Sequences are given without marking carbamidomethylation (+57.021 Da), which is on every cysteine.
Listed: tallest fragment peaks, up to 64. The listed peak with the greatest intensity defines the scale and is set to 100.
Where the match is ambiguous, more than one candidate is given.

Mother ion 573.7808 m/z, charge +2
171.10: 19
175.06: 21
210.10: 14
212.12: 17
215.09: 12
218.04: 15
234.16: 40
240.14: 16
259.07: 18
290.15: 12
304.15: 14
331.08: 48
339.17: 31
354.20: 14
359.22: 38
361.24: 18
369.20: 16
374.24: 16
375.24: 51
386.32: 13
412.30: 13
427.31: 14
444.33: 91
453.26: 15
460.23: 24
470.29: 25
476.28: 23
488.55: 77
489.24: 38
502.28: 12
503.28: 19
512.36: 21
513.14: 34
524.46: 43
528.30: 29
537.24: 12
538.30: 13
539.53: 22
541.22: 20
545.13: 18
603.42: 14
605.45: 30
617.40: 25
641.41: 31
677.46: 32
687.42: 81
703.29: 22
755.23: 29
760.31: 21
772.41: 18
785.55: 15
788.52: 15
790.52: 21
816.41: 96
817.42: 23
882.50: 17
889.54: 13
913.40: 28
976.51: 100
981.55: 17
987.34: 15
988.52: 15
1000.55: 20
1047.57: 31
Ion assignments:
- y2 +SK, 234.16
- y4 +PL, 444.33
- y6 +EN, 687.42
- y7 +E, 816.41
- y8 +C, 976.51
- y9 +A, 1047.57
- y9^2, 524.46
- b2 +VA, 171.10
- b3 +C, 331.08
- b4 +E, 460.23
- b6 +EN, 703.29
- b8 +PL, 913.40
- b9 +S, 1000.55
- y4-NH3, 427.31
- a7, 772.41
- y7 iso1, 817.42
Sequence: VACEENPLSK (0.99)
Modified residues: only the fixed ones | Theoretical neutral mass: 1145.5387 Da | Intensity explained: 40% | Backbone bonds with an ion: 7 of 9 | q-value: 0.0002 | From protein: Insulinase (Peptidase M16) family protein (CGC20_0335, A0A3S7X938) | Protein's organism: Leishmania donovani | Observed mass: 1145.547 Da

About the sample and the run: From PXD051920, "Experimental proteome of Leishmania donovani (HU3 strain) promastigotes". The specimen is from Leishmania donovani. Sample conditions: strain: HU3; material: promastigote cells; time: mid-logarithmic growth phase; medium: RPMI with 10% fetal bovine serum and hemin. Digestion was done with trypsin. The instrument used was LTQ Orbitrap Velos. MS2 resolution: low (0.5 m/z tolerance).